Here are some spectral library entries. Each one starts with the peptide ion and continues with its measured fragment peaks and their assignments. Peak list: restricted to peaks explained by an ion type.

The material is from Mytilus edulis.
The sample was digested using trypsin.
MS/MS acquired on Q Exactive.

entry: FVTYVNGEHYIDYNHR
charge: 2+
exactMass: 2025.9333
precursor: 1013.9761
mz_values: [175.118, 219.148, 247.143, 330.181, 348.191, 493.241, 589.281, 704.303, 817.392, 980.459, 1117.514, 1303.576, 1417.610, 1516.688]
intensity_values: [39, 21, 33, 20, 27, 28, 100, 25, 35, 80, 69, 35, 83, 29]
label: ["y1", "a2", "b2", "b3-H2O", "b3", "b4-H2O", "y4", "y5", "y6", "y7", "y8", "y10", "y11", "y12"]
Certainty: very strong, 99%

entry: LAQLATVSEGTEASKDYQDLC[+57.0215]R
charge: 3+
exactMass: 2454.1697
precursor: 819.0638
mz_values: [173.128, 175.118, 185.128, 200.102, 201.122, 214.154, 242.148, 268.164, 286.174, 313.186, 335.148, 384.224, 426.271, 448.232, 563.257, 691.316, 762.843, 771.846, 836.363, 854.381, 879.880, 920.415, 929.405, 929.915, 969.406, 979.935, 980.441, 1006.454, 1006.956, 1015.458, 1015.957, 1062.993, 1072.006, 1097.502, 1184.529, 1254.612, 1255.567, 1384.616, 1485.657, 1542.675, 1758.760]
intensity_values: [19, 14, 45, 29, 11, 16, 14, 18, 11, 100, 12, 12, 14, 66, 22, 18, 10, 24, 17, 78, 71, 10, 22, 30, 85, 40, 62, 13, 21, 56, 81, 11, 27, 39, 77, 12, 72, 31, 19, 43, 47]
label: ["int. TV-CO", "y1", "b2", "int. AQ", "int. TV", "int. QL-CO", "int. QL", "int. LAT-H2O", "int. LAT", "b3", "y2", "int. AQLA", "b4", "y3", "y4", "y5", "y13-H2O^2", "y13^2", "y14^2", "y6", "y15^2", "y16-H2O^2", "y16^2", "y16^2+i", "y7", "y17^2", "y17^2+i", "y18-H2O^2", "y18-H2O^2+i", "y18^2", "y18^2+i", "y19-H2O^2", "y19^2", "y8", "y9", "b13-NH3", "y10", "y11", "y12", "y13", "y15"]
Certainty: very strong, 99%

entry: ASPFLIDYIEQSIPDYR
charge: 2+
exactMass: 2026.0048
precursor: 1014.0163
mz_values: [141.066, 158.092, 159.076, 173.128, 175.118, 201.123, 213.087, 217.133, 238.119, 245.128, 256.128, 258.109, 338.181, 358.212, 375.201, 392.180, 403.196, 445.244, 498.267, 505.265, 516.285, 533.237, 550.261, 586.318, 663.346, 749.386, 750.380, 878.431, 1007.473, 1120.565, 1283.625, 1398.648, 1493.701, 1511.743, 1624.829, 1771.894]
intensity_values: [2, 2, 3, 12, 9, 5, 2, 20, 4, 35, 4, 2, 100, 30, 6, 4, 12, 4, 6, 3, 12, 12, 53, 12, 11, 3, 19, 16, 29, 26, 43, 68, 5, 44, 15, 5]
label: ["b2-H2O", "y1-NH3", "b2", "int. SI-CO", "y1", "int. SI", "int. PD", "int. PF-CO", "b3-H2O", "int. PF", "b3", "int. EQ", "y2", "int. PFL", "a4", "int. IDY", "b4", "int. SPFL", "b5-H2O", "int. LIDY", "b5", "y4-NH3", "y4", "int. PFLID", "y5", "int. PFLIDY", "y6", "y7", "y8", "y9", "y10", "y11", "y12-H2O", "y12", "y13", "y14"]
Certainty: strong, 90%

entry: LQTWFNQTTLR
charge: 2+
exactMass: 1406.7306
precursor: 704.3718
mz_values: [101.071, 120.080, 159.091, 175.118, 225.122, 242.149, 325.185, 343.197, 490.294, 618.352, 715.371, 732.398, 879.468, 1065.541, 1166.592]
intensity_values: [10, 100, 23, 26, 10, 36, 10, 11, 8, 8, 8, 29, 56, 41, 76]
label: ["Q immonium", "F immonium", "W immonium", "y1", "b2-NH3", "b2", "b3-H2O", "b3", "y4", "y5", "y6-NH3", "y6", "y7", "y8", "y9"]
Certainty: very strong, 99%

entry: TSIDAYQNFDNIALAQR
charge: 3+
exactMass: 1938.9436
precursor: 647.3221
mz_values: [136.075, 157.133, 161.091, 173.127, 175.118, 185.128, 189.086, 200.102, 200.139, 201.122, 228.133, 229.117, 230.076, 284.160, 286.149, 292.127, 303.175, 350.133, 357.182, 374.212, 377.142, 470.221, 487.297, 558.334, 633.285, 671.417, 785.459, 883.468, 900.486, 1030.522, 1047.555, 1161.599]
intensity_values: [32, 4, 8, 4, 26, 6, 9, 4, 3, 7, 7, 9, 4, 4, 9, 7, 7, 3, 7, 25, 3, 7, 44, 100, 3, 17, 26, 6, 27, 3, 7, 10]
label: ["Y immonium", "int. IA-CO", "a2", "int. SI-CO", "y1", "int. IA", "b2", "int. AQ", "int. NI-CO", "int. SI", "int. NI", "int. ID", "int. DN", "b3-H2O", "y2-NH3", "int. YQ", "y2", "int. DAY", "y3-NH3", "y3", "int. NFD", "b5-H2O", "y4", "y5", "b6-H2O", "y6", "y7", "y8-NH3", "y8", "y9-NH3", "y9", "y10"]
Certainty: very strong, 99%